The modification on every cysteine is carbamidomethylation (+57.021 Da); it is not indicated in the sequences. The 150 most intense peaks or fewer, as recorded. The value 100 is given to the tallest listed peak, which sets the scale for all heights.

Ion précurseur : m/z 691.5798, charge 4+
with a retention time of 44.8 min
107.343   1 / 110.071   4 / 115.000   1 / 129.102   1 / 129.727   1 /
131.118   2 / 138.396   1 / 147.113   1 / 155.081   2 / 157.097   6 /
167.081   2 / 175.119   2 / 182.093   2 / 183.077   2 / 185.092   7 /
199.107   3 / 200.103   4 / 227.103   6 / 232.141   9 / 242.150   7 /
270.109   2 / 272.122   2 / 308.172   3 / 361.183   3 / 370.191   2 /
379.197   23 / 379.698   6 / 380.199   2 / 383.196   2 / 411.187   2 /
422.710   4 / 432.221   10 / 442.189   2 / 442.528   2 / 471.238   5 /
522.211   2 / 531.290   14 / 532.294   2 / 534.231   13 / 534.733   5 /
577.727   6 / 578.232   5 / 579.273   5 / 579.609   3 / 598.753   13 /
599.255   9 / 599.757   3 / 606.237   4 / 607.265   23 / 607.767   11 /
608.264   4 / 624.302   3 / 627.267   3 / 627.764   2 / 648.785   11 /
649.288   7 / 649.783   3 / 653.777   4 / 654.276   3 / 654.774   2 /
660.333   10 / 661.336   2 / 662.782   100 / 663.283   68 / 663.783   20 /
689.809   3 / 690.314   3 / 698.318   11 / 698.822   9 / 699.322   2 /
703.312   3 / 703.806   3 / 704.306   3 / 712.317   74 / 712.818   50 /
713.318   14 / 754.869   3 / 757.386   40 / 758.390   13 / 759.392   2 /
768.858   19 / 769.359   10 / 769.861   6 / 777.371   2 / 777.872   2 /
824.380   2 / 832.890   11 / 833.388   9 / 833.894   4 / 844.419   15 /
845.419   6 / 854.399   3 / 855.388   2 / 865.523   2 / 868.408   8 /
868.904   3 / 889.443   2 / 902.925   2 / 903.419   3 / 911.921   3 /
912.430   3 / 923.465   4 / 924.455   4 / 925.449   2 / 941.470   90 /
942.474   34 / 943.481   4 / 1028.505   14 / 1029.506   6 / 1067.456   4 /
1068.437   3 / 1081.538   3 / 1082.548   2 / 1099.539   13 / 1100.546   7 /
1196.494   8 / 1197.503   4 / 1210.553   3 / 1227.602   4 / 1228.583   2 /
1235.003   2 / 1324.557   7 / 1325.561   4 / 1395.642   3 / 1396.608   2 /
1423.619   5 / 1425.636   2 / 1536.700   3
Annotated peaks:
  110.071 immonium H
  157.097 int(SP-28)
  167.081 int(SP-18)
  175.119 y1
  185.092 int(SP)
  199.107 int(PE-28)
  200.103 int(QA)
  227.103 int(PE)
  232.141 y2
  242.150 int(LQ)
  308.172 b3
  361.183 y3
  370.191 y7-18(2+)
  379.197 y7(2+)
  379.698 y7(2+) 13C
  380.199 y7(2+) 13C2
  411.187 int(PSPE)
  422.710 y8(2+)
  432.221 y4
  442.189 b11(3+)
  442.528 b11(3+) 13C
  471.238 y9(2+)
  531.290 y5
  532.294 y5 13C
  534.231 b9(2+)
  534.733 b9(2+) 13C
  579.273 b15(3+)
  579.609 b15(3+) 13C
  598.753 b10(2+)
  599.255 b10(2+) 13C
  599.757 b10(2+) 13C2
  624.302 b5
  653.777 b11-18(2+)
  654.276 b11-18(2+) 13C
  654.774 b11-18(2+) 13C2
  660.333 y6
  661.336 y6 13C
  662.782 b11(2+)
  663.283 b11(2+) 13C
  663.783 b11(2+) 13C2
  703.312 b12-18(2+)
  703.806 b12-17(2+)
  704.306 b12-17(2+) 13C
  712.317 b12(2+)
  712.818 b12(2+) 13C
  713.318 b12(2+) 13C2
  757.386 y7
  758.390 y7 13C
  759.392 y7 13C2
  768.858 b13(2+)
  769.359 b13(2+) 13C
  769.861 b13(2+) 13C2
  824.380 b14-17(2+)
  832.890 b14(2+)
  833.388 b14(2+) 13C
  833.894 b14(2+) 13C2
  844.419 y8
  845.419 y8 13C
  868.408 b15(2+)
  868.904 b15(2+) 13C
  902.925 b16-18(2+)
  903.419 b16-18(2+) 13C
  911.921 b16(2+)
  912.430 b16(2+) 13C
  923.465 y9-18
  941.470 y9
  942.474 y9 13C
  943.481 y9 13C2
  1028.505 y10
  1029.506 y10 13C
  1067.456 b9
  1081.538 y11-18
  1082.548 y11-18 13C
  1099.539 y11
  1100.546 y11 13C
  1196.494 b10
  1197.503 b10 13C
  1227.602 y12
  1228.583 y22(2+)
  1324.557 b11
  1325.561 b11 13C
  1423.619 b12
  1536.700 b13
Sequence: LGHCRPCADEQVLQASPSPEVAEGR 99%
Mods: only the fixed ones
Chemical formula: C113H183N37O40S2
Precursor mass error: +1.3 ppm
Explained intensity: 85%
Cleavages seen: 18 of 24
From protein: Transmembrane protein (TGME49_253370, S8GTD8)
Residues: 775-799
Species: Toxoplasma gondii
Neutral mass: 2762.290 Da
Residues the ladder does not order: L1-H3, C4-R5, P6-D9

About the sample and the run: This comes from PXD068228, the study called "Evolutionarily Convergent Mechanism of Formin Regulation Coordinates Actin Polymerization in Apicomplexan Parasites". Derived from Toxoplasma gondii ME49. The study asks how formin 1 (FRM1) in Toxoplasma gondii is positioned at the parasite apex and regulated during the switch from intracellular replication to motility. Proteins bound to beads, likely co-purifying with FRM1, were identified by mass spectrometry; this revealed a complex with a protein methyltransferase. Sample details: strain: ME49; extract: in-gel tryptic digest. The peptides come from proteins digested with trypsin. Measurements were performed with Orbitrap Eclipse as the instrument.